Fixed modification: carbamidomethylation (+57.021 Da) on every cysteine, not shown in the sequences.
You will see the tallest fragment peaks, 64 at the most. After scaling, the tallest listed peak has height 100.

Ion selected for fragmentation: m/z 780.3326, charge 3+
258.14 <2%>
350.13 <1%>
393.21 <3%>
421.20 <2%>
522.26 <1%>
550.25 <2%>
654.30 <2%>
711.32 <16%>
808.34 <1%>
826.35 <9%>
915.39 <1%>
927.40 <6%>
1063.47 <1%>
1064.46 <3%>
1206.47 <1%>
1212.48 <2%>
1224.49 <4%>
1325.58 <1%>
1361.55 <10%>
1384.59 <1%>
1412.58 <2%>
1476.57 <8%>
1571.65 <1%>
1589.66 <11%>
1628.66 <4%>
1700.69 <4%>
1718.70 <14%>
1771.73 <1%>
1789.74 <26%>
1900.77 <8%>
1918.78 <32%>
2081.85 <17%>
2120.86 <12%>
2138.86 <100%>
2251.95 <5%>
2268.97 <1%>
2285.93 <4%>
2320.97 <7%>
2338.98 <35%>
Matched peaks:
654.30	y_5
711.32	y_6 +G
826.35	y_7 +N[Deamidated]
927.40	y_8 +T
1064.46	y_9 +H
1224.49	y_10 +C
1361.55	y_11 +H
1476.57	y_12 +D
1589.66	y_13 +L
1718.70	y_14 +E
1789.74	y_15 +A
1918.78	y_16 +E
2081.85	y_17 +Y
2138.86	y_18 +G
2251.95	y_19 +I
258.14	b_3 +SIG
421.20	b_4 +Y
550.25	b_5 +E
1412.58	b_12
1628.66	b_14 +TN[Deamidated]
1206.47	y_10-H2O
1571.65	y_13-H2O
1700.69	y_14-H2O
1771.73	y_15-H2O
1900.77	y_16-H2O
2120.86	y_18-H2O
393.21	a_4
522.26	a_5
1384.59	a_12
2338.98	p
350.13	internal GYE
Potential peptides:
#1 SIGYEAELDHCHTN[Deamidated]GGYCVR [99%]
Error: +0.7 ppm; Intensity explained: 95%; Cleavages seen: 15 of 19; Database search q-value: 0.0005; Protein: Beta-defensin 2 (Defb2, P82020); Taxon: Mus musculus; Precursor neutral mass: 2337.976 Da; Order not fixed by the main ion series: G16-R20

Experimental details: Sample: Mus musculus. Sample details: material: sperm from caudal epididymis; time: 8 weeks old; multiplexed genotypes: Tmem232 knockout and wild type. Digestion enzyme: trypsin. Acquisition was done on timsTOF Pro. Note that fragments of known charge are reported as if singly charged.